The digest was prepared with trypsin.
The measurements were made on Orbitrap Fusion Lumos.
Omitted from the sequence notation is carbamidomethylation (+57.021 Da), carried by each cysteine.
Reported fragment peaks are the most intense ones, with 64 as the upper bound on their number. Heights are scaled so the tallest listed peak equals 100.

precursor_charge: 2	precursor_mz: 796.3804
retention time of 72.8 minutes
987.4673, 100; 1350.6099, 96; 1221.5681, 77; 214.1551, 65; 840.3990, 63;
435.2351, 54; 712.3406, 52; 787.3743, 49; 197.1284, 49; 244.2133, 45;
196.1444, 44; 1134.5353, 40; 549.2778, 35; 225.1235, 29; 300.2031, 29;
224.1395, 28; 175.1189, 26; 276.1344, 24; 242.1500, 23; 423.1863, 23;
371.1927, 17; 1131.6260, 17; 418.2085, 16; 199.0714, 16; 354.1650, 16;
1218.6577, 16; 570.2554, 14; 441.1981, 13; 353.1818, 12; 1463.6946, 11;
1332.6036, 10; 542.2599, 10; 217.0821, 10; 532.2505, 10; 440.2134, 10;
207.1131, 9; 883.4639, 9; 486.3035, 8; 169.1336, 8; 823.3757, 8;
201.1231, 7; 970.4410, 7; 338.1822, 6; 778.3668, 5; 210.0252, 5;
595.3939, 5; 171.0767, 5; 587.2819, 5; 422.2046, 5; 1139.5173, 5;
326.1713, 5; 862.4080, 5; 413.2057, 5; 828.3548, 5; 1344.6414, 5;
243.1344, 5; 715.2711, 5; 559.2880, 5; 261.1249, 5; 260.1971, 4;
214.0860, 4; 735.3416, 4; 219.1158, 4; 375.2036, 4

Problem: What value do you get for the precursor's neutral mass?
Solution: Neutral mass = 2 × (m/z − 1.00728) = 1590.746 Da.

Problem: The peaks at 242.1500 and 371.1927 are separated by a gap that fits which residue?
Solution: Peak-to-peak difference 129.0427; matches glutamate (E), residue mass 129.0426.

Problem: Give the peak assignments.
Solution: [(175.12, "y1"), (338.18, "y2"), (435.24, "y3"), (549.28, "y4"), (712.34, "y5"), (840.40, "y6"), (987.47, "y7"), (1134.54, "y8"), (1221.57, "y9"), (1350.61, "y10"), (1463.69, "y11"), (242.15, "b2"), (371.19, "b3"), (418.21, "y3-17"), (532.25, "y4-17"), (823.38, "y6-17"), (970.44, "y7-17"), (1332.60, "y10-18"), (224.14, "b2-18"), (225.12, "b2-17"), (353.18, "b3-18"), (354.17, "b3-17"), (440.21, "b4-18"), (441.20, "b4-17"), (587.28, "b5-18"), (735.34, "b6-17"), (862.41, "b7-18"), (1139.52, "b9-18"), (214.16, "a2"), (787.37, "parent-18^2+"), (199.07, "internal-ES-18"), (217.08, "internal-ES"), (243.13, "internal-LE"), (261.12, "internal-PY")]

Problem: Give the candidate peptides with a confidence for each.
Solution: QLESFFQYNPYR
Chance of being right: 0.99
Probably co-isolated: GAFVSPSDSLAILSTK, charge 2, m/z 796.93; its peaks: b3 276.13, b4 375.20, b6 559.29, y11 1131.63, y12 1218.66